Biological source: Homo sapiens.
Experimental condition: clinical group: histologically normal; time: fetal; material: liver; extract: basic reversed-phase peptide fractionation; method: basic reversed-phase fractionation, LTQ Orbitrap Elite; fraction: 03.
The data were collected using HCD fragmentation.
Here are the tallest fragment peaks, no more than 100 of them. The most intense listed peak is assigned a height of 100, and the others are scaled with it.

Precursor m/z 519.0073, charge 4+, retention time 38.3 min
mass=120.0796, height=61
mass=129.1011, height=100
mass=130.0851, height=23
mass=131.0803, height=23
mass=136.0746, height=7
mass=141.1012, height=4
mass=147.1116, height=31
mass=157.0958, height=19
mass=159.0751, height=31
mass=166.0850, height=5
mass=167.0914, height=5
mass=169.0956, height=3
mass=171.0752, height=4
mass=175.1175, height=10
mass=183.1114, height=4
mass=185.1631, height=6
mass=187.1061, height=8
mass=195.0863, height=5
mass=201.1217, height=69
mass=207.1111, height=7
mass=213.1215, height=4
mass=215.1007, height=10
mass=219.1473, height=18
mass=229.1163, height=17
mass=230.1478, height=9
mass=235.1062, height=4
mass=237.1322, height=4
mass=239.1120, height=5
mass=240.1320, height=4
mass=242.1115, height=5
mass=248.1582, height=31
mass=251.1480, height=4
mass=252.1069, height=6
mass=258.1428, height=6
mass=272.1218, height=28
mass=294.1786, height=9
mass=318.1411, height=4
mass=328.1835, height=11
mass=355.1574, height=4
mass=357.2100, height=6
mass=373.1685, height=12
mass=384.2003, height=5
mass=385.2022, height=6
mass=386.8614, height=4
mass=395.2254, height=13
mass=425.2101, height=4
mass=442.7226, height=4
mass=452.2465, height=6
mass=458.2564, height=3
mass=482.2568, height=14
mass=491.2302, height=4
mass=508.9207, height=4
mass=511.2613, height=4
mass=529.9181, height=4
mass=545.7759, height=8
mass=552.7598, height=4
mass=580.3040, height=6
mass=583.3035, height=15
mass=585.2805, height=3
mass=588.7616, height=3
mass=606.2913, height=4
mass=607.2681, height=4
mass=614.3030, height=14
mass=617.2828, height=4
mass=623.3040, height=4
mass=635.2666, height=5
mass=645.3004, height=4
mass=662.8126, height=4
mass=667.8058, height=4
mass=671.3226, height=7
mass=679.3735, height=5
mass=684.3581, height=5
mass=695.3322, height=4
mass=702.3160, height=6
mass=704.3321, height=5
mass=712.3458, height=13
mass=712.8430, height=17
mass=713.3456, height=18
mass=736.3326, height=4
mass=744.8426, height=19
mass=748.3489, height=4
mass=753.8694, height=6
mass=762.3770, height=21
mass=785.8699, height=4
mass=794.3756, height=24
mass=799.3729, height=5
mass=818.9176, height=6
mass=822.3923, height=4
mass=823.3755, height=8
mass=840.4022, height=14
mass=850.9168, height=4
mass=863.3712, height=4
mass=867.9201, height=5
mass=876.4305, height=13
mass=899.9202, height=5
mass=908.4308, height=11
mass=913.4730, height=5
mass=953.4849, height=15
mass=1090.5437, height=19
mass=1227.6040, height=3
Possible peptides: {"TGVDIVM[+15.9949]NHHLQETSFTK": "very strong"}
Modifications: oxidation on M7
Molecular formula: C89H141N25O30S
Calculated mass: 2071.9997 Da
Share of listed intensity explained: 77%
Backbone bonds with an ion: 16 of 17
Taxon: Homo sapiens
Neutral mass: 2072.000 Da
Fragment assignments: 147.1116 y1 +K; 248.1582 y2 +T; 395.2254 y3 +F; 482.2568 y4 +S; 583.3035 y5 +T; 712.3458 y6 +E; 840.4022 y7 +Q; 953.4849 y8 +L; 1090.5437 y9 +H; 545.7759 y9 2+; 1227.6040 y10 +H; 614.3030 y10 2+; 671.3226 y11 2+ +N; 744.8426 y12 2+ +M[+15.9949]; 794.3756 y13 2+ +V; 529.9181 y13 3+; 850.9168 y14 2+ +I; 908.4308 y15 2+ +D; 159.0751 b2 +TG; 258.1428 b3 +V; 373.1685 b4 +D; 129.1011 y1-H2O; 130.0851 y1-NH3; 822.3923 y7-H2O; 823.3755 y7-NH3; 662.8126 y11-NH3 2+; 712.8430 y12-CH4SO 2+; 736.3326 y12-NH3 2+; 762.3770 y13-CH4SO 2+; 785.8699 y13-NH3 2+; 818.9176 y14-CH4SO 2+; 876.4305 y15-CH4SO 2+; 899.9202 y15-NH3 2+; 240.1320 b3-H2O; 355.1574 b4-H2O; 131.0803 a2; 230.1478 a3; 157.0958 GV internal; 187.1061 VD-CO internal; 201.1217 DI-CO internal; 207.1111 SF-CO internal; 215.1007 VD internal; 229.1163 DI internal; 235.1062 SF internal; 251.1480 HL internal; 252.1069 NH internal; 272.1218 GVD internal; 328.1835 VDI internal; 385.2022 GVDI internal; 120.0796 immonium F; 713.3456 y12-CH4SO 2+ 13C